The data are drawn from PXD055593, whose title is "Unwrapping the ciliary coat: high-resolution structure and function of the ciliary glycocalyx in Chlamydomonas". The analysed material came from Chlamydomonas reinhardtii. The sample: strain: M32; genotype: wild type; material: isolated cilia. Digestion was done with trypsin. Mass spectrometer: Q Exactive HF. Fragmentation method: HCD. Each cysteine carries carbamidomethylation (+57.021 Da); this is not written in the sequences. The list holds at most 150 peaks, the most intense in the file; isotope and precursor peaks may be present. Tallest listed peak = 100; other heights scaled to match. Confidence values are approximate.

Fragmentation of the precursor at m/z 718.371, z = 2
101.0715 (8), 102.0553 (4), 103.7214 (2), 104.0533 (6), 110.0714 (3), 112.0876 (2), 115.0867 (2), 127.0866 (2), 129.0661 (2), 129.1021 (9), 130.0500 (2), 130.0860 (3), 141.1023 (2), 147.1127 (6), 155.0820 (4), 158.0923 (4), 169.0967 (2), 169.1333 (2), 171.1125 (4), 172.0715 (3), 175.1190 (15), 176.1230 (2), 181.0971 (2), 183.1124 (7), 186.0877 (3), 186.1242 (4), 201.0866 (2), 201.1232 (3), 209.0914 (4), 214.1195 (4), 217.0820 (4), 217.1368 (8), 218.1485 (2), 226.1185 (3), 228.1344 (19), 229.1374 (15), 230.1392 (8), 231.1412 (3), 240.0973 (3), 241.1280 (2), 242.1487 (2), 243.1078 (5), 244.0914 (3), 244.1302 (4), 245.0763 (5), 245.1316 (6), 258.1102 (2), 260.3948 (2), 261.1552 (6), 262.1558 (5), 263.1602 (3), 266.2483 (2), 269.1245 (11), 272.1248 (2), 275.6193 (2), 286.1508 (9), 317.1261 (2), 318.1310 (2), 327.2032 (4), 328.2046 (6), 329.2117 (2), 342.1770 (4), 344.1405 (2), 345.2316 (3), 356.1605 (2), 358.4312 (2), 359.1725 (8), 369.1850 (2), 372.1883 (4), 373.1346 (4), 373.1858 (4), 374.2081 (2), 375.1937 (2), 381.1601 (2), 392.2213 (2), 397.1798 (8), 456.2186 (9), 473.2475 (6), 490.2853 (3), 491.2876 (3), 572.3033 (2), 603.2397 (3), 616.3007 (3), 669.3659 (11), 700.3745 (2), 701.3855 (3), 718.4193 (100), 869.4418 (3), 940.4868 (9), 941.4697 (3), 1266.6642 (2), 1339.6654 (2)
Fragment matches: 175.1190: y1 +R, 473.2475: y4 +PSN, 669.3659: y6 +PV, 869.4418: y8 +AE, 940.4868: y9 +A, 155.0820: b2 +PG, 269.1245: b3 +N, 397.1798: b4 +Q, 158.0923: y1-NH3, 359.1725: y3-NH3, 456.2186: y4-NH3, 127.0866: a2, 241.1280: a3, 369.1850: a4, 242.1487: VAA internal, 272.1248: AAE internal, 342.1770: NQV internal, 101.0715: imm Q, 102.0553: imm E, 112.0876: imm R-NH3, 176.1230: y1 M+1
Proposed peptide: PGNQVAAEPVPSNR
Confidence: high, 99%
Also possible: nothing close
Calculated monoisotopic mass: 1434.7215 Da
Explained intensity: 25%
From protein: Guanylate cyclase domain-containing protein (CHLRE_01g030500v5, A0A2K3E6N8)
Protein positions: 150-163